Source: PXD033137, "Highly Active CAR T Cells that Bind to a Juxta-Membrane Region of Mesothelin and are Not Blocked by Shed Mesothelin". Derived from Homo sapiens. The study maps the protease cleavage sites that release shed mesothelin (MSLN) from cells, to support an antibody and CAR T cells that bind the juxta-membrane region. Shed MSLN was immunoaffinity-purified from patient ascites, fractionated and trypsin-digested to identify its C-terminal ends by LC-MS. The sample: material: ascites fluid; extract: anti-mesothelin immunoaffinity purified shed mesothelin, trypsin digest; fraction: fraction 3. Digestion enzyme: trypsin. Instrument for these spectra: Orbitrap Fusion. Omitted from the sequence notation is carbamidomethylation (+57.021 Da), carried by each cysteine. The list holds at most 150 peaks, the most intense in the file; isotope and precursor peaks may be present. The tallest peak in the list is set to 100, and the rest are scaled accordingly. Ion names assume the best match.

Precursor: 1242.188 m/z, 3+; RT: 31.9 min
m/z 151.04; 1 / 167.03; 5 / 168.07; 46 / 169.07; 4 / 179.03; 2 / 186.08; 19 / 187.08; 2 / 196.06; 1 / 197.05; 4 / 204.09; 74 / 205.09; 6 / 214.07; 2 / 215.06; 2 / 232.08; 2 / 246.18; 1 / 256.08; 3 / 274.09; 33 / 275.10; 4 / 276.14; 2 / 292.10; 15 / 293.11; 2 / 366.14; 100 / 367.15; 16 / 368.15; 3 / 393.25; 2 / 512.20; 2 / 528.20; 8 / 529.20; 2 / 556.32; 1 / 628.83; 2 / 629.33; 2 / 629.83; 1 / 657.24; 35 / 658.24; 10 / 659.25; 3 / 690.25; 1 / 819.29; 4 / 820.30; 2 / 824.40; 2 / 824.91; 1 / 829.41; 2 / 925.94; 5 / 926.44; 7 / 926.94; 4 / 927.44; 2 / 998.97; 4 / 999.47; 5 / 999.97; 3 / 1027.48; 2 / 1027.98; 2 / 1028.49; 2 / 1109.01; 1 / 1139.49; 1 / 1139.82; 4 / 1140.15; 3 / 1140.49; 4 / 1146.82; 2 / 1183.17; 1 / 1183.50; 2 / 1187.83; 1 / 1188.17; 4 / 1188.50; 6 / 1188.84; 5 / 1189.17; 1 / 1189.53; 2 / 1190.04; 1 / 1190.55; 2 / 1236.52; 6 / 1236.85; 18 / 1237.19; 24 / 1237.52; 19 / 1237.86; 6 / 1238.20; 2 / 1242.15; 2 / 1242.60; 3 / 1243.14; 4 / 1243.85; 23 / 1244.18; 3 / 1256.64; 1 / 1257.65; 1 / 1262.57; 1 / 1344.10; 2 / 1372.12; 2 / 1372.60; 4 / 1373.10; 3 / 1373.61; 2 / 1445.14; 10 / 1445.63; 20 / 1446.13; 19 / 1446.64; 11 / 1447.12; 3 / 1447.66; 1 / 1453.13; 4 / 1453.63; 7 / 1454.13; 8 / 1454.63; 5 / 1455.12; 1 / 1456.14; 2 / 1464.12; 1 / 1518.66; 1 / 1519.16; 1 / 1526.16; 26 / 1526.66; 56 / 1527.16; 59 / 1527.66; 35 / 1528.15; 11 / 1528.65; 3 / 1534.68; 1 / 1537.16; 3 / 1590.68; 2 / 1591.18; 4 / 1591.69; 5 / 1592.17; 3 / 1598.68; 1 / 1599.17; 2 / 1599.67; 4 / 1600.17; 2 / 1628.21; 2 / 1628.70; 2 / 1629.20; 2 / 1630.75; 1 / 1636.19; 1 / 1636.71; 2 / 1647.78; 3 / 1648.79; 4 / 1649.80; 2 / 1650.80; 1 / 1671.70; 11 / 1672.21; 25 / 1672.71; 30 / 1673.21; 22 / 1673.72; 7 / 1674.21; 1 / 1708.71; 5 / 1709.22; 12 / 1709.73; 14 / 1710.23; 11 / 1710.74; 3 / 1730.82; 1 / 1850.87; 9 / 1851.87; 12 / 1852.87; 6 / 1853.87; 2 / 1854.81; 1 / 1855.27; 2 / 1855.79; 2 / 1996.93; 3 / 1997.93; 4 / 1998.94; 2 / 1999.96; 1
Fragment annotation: HexNAc-2H2O 168.07; HexNAc-2H2O isotope 169.07; HexNAc-H2O 186.08; HexNAc-H2O isotope 187.08; HexNAc 204.09; HexNAc isotope 205.09; y2 246.18; int. FQ 276.14; HexHexNAc 366.14; HexHexNAc isotope 367.15; HexHexNAc 2nd isotope 368.15; y3 393.25; HexHexNAcFuc 512.20; Hex2HexNAc 528.20; Hex2HexNAc isotope 529.20; y4 556.32; Y0^2 824.40; Y0^2 isotope 824.91; y7 829.41; Y1^2 925.94; Y1^2 isotope 926.44; Y1^2 2nd isotope 926.94; Y1^2 3rd isotope 927.44; Y1+Fuc^2 998.97; Y1+Fuc^2 isotope 999.47; Y1+Fuc^2 2nd isotope 999.97; Y2^2 1027.48; Y2^2 isotope 1027.98; Y2^2 2nd isotope 1028.49; Y4^2 1189.53; Y4^2 isotope 1190.04; Y4^2 2nd isotope 1190.55; Y1 1850.87; Y1 isotope 1851.87; Y1 2nd isotope 1852.87; Y1 3rd isotope 1853.87; Y1+Fuc 1996.93; Y1+Fuc isotope 1997.93; Y1+Fuc 2nd isotope 1998.94; Y1+Fuc 3rd isotope 1999.96
Potential peptides:
1) LAFQNMNGSEYFVK carrying about 2077 Da of N-glycan of unsettled composition	probable
Precursor neutral mass: 3723.542 Da